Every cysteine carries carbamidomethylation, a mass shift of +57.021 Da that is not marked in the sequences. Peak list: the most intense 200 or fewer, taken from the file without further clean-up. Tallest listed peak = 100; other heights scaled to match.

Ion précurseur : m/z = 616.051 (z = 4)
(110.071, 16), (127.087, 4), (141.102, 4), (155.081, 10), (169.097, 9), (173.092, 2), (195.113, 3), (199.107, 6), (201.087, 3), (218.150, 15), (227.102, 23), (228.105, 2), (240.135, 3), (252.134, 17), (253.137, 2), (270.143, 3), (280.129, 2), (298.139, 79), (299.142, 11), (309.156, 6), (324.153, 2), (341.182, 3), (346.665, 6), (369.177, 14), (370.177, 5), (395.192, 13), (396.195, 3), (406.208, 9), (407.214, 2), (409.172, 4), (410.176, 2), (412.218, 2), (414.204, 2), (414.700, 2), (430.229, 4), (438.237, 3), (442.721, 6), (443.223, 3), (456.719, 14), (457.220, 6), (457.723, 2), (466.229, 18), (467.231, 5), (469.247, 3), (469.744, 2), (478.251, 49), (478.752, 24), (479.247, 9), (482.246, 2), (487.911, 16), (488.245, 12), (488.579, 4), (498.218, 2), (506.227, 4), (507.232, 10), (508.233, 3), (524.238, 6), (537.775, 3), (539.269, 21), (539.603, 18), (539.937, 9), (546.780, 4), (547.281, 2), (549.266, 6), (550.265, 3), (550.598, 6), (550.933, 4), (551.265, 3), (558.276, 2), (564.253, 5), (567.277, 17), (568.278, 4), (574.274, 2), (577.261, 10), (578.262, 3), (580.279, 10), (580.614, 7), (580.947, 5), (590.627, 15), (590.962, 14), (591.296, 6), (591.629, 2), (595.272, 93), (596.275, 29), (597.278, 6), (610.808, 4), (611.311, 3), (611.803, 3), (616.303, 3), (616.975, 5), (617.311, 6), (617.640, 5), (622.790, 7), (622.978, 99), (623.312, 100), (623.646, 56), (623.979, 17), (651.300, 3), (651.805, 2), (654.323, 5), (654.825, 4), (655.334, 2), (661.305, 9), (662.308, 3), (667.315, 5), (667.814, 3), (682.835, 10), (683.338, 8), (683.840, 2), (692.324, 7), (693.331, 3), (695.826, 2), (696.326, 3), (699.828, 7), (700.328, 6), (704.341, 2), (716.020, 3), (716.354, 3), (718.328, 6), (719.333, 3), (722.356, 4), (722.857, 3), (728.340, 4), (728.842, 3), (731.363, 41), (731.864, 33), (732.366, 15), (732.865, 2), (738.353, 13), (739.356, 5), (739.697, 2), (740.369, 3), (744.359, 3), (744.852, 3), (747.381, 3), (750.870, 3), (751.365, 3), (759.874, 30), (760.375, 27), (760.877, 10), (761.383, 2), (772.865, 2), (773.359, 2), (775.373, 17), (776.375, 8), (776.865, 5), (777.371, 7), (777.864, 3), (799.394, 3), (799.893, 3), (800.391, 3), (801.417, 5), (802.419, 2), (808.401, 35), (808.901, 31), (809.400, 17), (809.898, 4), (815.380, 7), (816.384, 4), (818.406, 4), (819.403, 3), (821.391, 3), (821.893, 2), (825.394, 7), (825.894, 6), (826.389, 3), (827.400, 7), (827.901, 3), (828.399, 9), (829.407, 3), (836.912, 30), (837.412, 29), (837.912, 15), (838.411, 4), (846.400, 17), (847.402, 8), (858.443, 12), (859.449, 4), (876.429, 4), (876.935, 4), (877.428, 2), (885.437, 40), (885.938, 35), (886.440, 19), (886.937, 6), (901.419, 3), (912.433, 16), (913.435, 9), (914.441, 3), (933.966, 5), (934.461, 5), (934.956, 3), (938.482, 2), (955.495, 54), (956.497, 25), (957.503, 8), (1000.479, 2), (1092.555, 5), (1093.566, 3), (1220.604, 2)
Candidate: PEAPAEPPGPGPGSGAHPGGSARPDAK
Match confidence: 0.99
Modified residues: none | Calculated monoisotopic mass: 2460.1782 Da | Intensity explained: 81% | Measured neutral mass: 2460.175 Da
Peak identities:
| m/z | ion |
|---|---|
| 218.15 | y2 |
| 430.23 | y4 |
| 801.42 | y8 |
| 858.44 | y9 |
| 955.50 | y10 |
| 478.25 | y10^2 |
| 1092.56 | y11 |
| 546.78 | y11^2 |
| 1220.60 | y13 |
| 610.81 | y13^2 |
| 654.32 | y14^2 |
| 682.84 | y15^2 |
| 731.36 | y16^2 |
| 487.91 | y16^3 |
| 759.87 | y17^2 |
| 808.40 | y18^2 |
| 539.27 | y18^3 |
| 836.91 | y19^2 |
| 558.28 | y19^3 |
| 885.44 | y20^2 |
| 590.63 | y20^3 |
| 933.97 | y21^2 |
| 622.98 | y21^3 |
| 227.10 | b2 |
| 298.14 | b3 |
| 395.19 | b4 |
| 466.23 | b5 |
| 595.27 | b6 |
| 692.32 | b7 |
| 846.40 | b9 |
| 1000.48 | b11 |
| 412.22 | y4-18 |
| 469.25 | y10-18^2 |
| 537.78 | y11-18^2 |
| 722.36 | y16-18^2 |
| 750.87 | y17-18^2 |
| 799.39 | y18-18^2 |
| 876.43 | y20-18^2 |
| 280.13 | b3-18 |
| 577.26 | b6-18 |
| 744.85 | b17-18^2 |
| 199.11 | a2 |
| 270.14 | a3 |
| 438.24 | a5 |
| 567.28 | a6 |
| 818.41 | a9 |
| 127.09 | int(PG-28) |
| 141.10 | int(AP-28) |
| 155.08 | int(PG) |
| 169.10 | int(AP) |
| 173.09 | int(EA-28) |
| 195.11 | int(PP) |
| 201.09 | int(EA) |
| 240.14 | int(APA) |
| 252.13 | int(PPG) |
| 309.16 | int(PGPG) |
| 324.15 | int(EPP) |
| 369.18 | int(EAPA) |
| 406.21 | int(PPGPG) |
| 507.23 | int(PGSGAH) |
| 549.27 | int(PAEPPG) |
| 110.07 | H immonium |
| 228.11 | b2 M+1 |
| 253.14 | int(PPG) M+1 |
| 299.14 | b3 M+1 |
| 370.18 | int(EAPA) M+1 |
| 396.20 | b4 M+1 |
| 407.21 | int(PPGPG) M+1 |
| 467.23 | b5 M+1 |
| 478.75 | y10^2 M+1 |
| 488.25 | y16^3 M+1 |
| 488.58 | y16^3 M+2 |
| 508.23 | int(PGSGAH) M+1 |
| 539.60 | y18^3 M+1 |
| 539.94 | y18^3 M+2 |
| 547.28 | y11^2 M+1 |
| 550.27 | int(PAEPPG) M+1 |
| 568.28 | a6 M+1 |
| 578.26 | b6-18 M+1 |
| 590.96 | y20^3 M+1 |
| 591.30 | y20^3 M+2 |
| 591.63 | y20^3 M+3 |
| 596.28 | b6 M+1 |
| 597.28 | b6 M+2 |
| 611.31 | y13^2 M+1 |
| 623.31 | y21^3 M+1 |
| 623.65 | y21^3 M+2 |
| 623.98 | y21^3 M+3 |
| 654.83 | y14^2 M+1 |
| 683.34 | y15^2 M+1 |
| 683.84 | y15^2 M+2 |
| 693.33 | b7 M+1 |
| 722.86 | y16-18^2 M+1 |
| 731.86 | y16^2 M+1 |
| 732.37 | y16^2 M+2 |
| 732.87 | y16^2 M+3 |
| 760.38 | y17^2 M+1 |
| 760.88 | y17^2 M+2 |
| 761.38 | y17^2 M+3 |
| 799.89 | y18-18^2 M+1 |
| 800.39 | y18-18^2 M+2 |
| 802.42 | y8 M+1 |
| 808.90 | y18^2 M+1 |
| 809.40 | y18^2 M+2 |
| 809.90 | y18^2 M+3 |
| 819.40 | a9 M+1 |
| 837.41 | y19^2 M+1 |
| 837.91 | y19^2 M+2 |
| 838.41 | y19^2 M+3 |
| 847.40 | b9 M+1 |
| 859.45 | y9 M+1 |
| 876.94 | y20-18^2 M+1 |
| 885.94 | y20^2 M+1 |
| 886.44 | y20^2 M+2 |
| 886.94 | y20^2 M+3 |
| 934.46 | y21^2 M+1 |
| 934.96 | y21^2 M+2 |
| 956.50 | y10 M+1 |
| 957.50 | y10 M+2 |
| 1093.57 | y11 M+1 |

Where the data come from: Sample details: run type: standard. Precursors were fragmented using HCD. Sample: chemically synthesised peptides.